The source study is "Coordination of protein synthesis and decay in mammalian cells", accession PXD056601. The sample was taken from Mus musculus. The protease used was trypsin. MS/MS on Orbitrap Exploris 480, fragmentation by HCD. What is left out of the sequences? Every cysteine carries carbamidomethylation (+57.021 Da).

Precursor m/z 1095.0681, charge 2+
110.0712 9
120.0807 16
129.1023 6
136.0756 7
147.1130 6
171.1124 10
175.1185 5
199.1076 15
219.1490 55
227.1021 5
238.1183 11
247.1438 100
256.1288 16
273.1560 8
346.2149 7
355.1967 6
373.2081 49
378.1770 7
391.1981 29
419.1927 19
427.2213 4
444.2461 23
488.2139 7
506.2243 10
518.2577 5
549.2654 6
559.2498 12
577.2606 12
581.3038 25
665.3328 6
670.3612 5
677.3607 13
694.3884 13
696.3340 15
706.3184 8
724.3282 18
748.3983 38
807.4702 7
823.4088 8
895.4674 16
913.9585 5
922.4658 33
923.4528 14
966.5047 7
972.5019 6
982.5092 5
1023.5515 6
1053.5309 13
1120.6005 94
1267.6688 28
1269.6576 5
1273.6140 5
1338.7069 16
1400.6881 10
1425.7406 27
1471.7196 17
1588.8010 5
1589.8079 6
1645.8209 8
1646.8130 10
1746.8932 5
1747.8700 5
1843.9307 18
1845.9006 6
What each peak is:
110.0712  imm. H
120.0807  imm. F
129.1023  y1-H2O
136.0756  imm. Y
147.1130  y1
171.1124  int(PT-CO)
199.1076  int(PT)
219.1490  a2
227.1021  int(PE)
238.1183  int(PTG-H2O)
247.1438  b2
256.1288  int(PTG)
346.2149  b3
355.1967  y3-H2O
373.2081  y3
419.1927  int(PTGY)
427.2213  y4-NH3
444.2461  y4
506.2243  int(PTGYS)
577.2606  int(PTGYSA)
581.3038  y5
677.3607  y6-NH3
694.3884  y6
807.4702  y7
823.4088  y15++
913.9585  y17-NH3++
922.4658  b9
1023.5515  y9
1120.6005  y10
1267.6688  y11
1338.7069  y12
1425.7406  y13
1588.8010  y14
1589.8079  y14 M+1
1645.8209  y15
1646.8130  y15 M+1
1843.9307  y17
Peptide call: VFVPTGYSAFPSEILHAPEK
Confidence in the match: secure, 99%
Competing matches: n/a
Modifications: none; Molecular formula: C104H153N23O29; Monoisotopic mass: 2188.1205 Da; Precursor error: +0.5 ppm; Cleavages seen: 15 of 19; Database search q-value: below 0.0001; Order not shown by the fragments: V1-F2, P4-T5, S12-E13, P18-E19